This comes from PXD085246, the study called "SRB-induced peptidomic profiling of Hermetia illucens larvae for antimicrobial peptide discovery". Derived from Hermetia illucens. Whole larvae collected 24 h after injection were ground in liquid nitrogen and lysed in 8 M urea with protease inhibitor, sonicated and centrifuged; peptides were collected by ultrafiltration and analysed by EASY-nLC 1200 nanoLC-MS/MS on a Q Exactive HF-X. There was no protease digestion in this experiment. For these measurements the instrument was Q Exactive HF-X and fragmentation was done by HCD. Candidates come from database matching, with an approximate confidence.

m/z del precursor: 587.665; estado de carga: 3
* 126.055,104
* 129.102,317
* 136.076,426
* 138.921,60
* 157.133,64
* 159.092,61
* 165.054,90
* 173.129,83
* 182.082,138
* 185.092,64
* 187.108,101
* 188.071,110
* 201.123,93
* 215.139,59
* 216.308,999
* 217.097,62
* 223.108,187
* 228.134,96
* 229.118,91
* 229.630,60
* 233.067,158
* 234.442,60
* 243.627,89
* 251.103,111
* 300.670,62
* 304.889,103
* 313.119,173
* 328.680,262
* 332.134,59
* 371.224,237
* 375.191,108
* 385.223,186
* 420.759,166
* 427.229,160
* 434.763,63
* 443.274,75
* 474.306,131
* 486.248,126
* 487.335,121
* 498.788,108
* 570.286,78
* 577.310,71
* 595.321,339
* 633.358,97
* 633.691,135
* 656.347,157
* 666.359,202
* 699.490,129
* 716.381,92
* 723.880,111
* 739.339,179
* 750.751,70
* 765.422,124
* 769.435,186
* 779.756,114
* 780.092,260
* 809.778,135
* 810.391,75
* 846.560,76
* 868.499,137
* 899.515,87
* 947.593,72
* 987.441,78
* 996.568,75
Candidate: PPPGHIGLVQVAPAHGTL
ID confidence: highly likely, 90%
Close rivals: none in contention
Mods: none | Calculated mass: 1759.9733 Da | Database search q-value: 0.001 | Organism: Hermetia illucens | Order not shown by the fragments: P1-H5, I6-G7, P13-A14, H15-L18
Peak identities: 215.14 y2-H2O; 243.63 b5^2; 328.68 b7^2; 385.22 b8^2; 427.23 y4; 434.76 b9^2; 486.25 b5; 498.79 b10^2; 577.31 y6-H2O; 595.32 y6; 656.35 b7; 666.36 y7; 765.42 y8; 769.44 b8; 868.50 b9; 996.57 b10